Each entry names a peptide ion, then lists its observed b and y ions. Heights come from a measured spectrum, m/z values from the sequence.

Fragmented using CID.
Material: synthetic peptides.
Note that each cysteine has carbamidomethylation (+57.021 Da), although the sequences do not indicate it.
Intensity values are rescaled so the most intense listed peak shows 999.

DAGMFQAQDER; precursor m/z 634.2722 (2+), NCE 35
187.071 40 b2+
244.093 270 b3+
304.162 190 y2+
373.675 20 y6++
375.133 210 b4+
419.188 220 y3+
447.209 140 y7++
512.729 120 y8++
522.202 260 b5+
541.240 450 y9++
547.247 280 y4+
576.759 180 y10++
618.284 629 y5+
650.260 180 b6+
721.297 160 b7+
746.343 579 y6+
849.356 130 b8+
893.411 999 y7+
964.383 130 b9+
1024.452 60 y8+
1081.473 60 y9+
1093.426 60 b10+

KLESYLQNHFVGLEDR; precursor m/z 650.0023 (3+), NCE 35
242.186 40 b2+
290.146 160 y2+
367.708 10 b6++
371.229 50 b3+
419.188 60 y3+
458.261 20 b4+
486.749 80 y8++
488.759 10 b8++
532.273 50 y4+
543.770 300 y9++
557.288 300 b9++
589.294 509 y5+
607.799 50 y10++
621.324 60 b5+
630.822 340 b10++
664.341 80 y11++
680.356 200 b11++
688.362 609 y6+
708.867 40 b12++
734.408 60 b6+
745.873 90 y12++
765.409 40 b13++
789.389 350 y13++
829.930 250 b14++
835.431 370 y7+
853.910 729 y14++
862.467 50 b7+
887.444 330 b15++
910.452 999 y15++
972.490 50 y8+
976.510 90 b8+
1086.533 40 y9+
1113.569 30 b9+
1214.591 20 y10+

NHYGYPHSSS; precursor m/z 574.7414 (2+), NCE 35
193.082 10 y2+
252.109 779 b2+
280.114 40 y3+
366.659 20 b6++
415.172 529 b3+
417.173 90 y4+
435.188 549 b7++
472.194 100 b4+
478.704 819 b8++
514.226 999 y5+
517.720 420 y9++
522.220 300 b9++
635.257 599 b5+
677.289 110 y6+
732.310 120 b6+
734.310 599 y7+
869.369 230 b7+
897.374 909 y8+
956.401 10 b8+

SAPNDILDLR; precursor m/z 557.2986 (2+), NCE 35
288.203 50 y2+
403.230 20 y3+
478.264 999 y8++
516.314 30 y4+
598.283 10 b6+
629.398 10 y5+
826.394 20 b8+
955.521 40 y8+

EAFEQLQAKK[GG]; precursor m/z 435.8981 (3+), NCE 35
195.129 40 y2++
201.087 20 b2+
230.648 180 y3++
261.156 80 y1+
294.677 440 y4++
351.219 959 y5++
389.251 20 y2+
415.248 999 y6++
460.288 140 y3+
479.769 609 y7++
553.304 170 y8++
588.346 150 y4+
588.822 50 y9++
605.257 20 b5+
701.430 60 y5+
718.341 10 b6+

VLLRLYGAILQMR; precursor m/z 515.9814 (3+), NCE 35
175.119 60 y1+
213.160 80 b2+
217.613 20 y3++
274.155 170 y4++
298.218 40 b5++
306.159 220 y2+
326.244 20 b3+
330.697 140 y5++
366.215 70 y6++
379.750 50 b6++
394.726 100 y7++
434.218 559 y3+
443.779 400 b8++
476.258 80 y8++
482.345 60 b4+
500.321 999 b9++
532.800 20 y9++
547.302 839 y4+
556.863 390 b10++
595.429 40 b5+
610.850 50 y10++
620.892 230 b11++
660.386 300 y5+
667.392 879 y11++
686.413 60 b12++
723.934 100 y12++
731.423 60 y6+
758.492 70 b6+
788.445 140 y7+
815.514 30 b7+
886.551 340 b8+
999.635 200 b9+

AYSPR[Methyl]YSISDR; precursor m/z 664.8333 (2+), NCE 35
235.108 40 b2+
290.146 20 y2+
322.140 30 b3+
370.682 10 y6++
377.178 50 y3+
419.193 30 b4+
455.741 10 y7++
476.748 50 b8++
490.262 40 y4+
504.267 160 y8++
547.783 80 y9++
577.294 120 y5+
589.309 100 b5+
629.315 50 y10++
740.357 300 y6+
752.373 30 b6+
839.405 30 b7+
952.489 130 b8+
1039.521 60 b9+
1154.548 999 b10+